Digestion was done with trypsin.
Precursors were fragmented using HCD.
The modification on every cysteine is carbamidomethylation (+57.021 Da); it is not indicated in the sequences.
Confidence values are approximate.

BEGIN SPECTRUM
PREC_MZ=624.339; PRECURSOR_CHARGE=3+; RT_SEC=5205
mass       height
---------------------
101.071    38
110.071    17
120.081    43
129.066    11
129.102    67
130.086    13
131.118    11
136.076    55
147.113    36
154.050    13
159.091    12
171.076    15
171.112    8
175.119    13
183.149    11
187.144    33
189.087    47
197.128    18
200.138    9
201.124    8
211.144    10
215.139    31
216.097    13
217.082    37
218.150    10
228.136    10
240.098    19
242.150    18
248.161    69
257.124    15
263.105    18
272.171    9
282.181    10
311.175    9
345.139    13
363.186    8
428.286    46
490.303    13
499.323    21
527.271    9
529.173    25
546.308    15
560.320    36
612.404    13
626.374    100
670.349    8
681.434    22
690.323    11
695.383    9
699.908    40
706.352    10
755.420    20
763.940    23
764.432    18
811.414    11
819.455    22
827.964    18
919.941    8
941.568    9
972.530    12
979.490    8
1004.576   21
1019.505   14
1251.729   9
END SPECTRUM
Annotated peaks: [(147.113, "y1 +K"), (248.161, "y2 +T"), (363.186, "y3 +D"), (941.568, "y9"), (1251.729, "y12 +PGR"), (626.374, "y12(2+)"), (699.908, "y13(2+) +F"), (763.940, "y14(2+) +Q"), (827.964, "y15(2+) +Q"), (217.082, "b2 +SE"), (345.139, "b3 +Q"), (129.102, "y1-18"), (130.086, "y1-17"), (755.420, "y14-17(2+)"), (819.455, "y15-17(2+)"), (189.087, "a2"), (282.181, "internal PLA"), (101.071, "immonium Q"), (120.081, "immonium F")]
Peptide call: SEQQFPGRPLAIALDTK - secure, 99%
Modifications: none; Backbone bonds with an ion: 8 of 16; Measured neutral mass: 1869.995 Da; Stretches of unproven order: S1-E2, P6-R8, P9-L14